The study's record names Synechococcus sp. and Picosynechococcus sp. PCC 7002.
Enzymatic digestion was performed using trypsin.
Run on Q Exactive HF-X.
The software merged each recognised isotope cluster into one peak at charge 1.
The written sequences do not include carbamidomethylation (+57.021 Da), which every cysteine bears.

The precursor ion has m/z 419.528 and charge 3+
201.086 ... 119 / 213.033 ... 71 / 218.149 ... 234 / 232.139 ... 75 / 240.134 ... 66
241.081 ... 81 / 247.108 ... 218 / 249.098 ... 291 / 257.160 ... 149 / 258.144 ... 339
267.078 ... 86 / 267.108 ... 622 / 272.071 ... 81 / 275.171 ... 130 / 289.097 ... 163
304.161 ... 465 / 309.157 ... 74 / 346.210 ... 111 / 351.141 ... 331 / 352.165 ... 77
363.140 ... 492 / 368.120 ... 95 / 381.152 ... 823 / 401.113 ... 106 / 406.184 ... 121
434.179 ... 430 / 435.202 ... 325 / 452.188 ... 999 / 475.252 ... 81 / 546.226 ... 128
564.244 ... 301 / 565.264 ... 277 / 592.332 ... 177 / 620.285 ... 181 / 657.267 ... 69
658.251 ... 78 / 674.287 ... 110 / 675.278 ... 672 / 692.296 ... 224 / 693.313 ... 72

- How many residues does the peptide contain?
  10 residues.

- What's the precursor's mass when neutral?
  The value is 1255.562 Da, the product of (m/z − 1.00728) and 3.

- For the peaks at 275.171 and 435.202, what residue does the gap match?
  Delta = 160.031; match: cysteine (C) with carbamidomethylation (residue mass 160.031).

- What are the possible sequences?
  EHNAIQECQK
Conf.: near certain, 99%
Other candidates: none in contention

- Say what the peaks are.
  249.098,b2-H2O
257.160,y2-H2O
258.144,y2-NH3
267.108,b2
275.171,y2
289.097,internal CQ
363.140,b3-H2O
381.152,b3
434.179,b4-H2O
435.202,y3
452.188,b4
564.244,y4
674.287,y5-H2O
675.278,y5-NH3
692.296,y5

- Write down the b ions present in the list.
  b2, b3 and b4.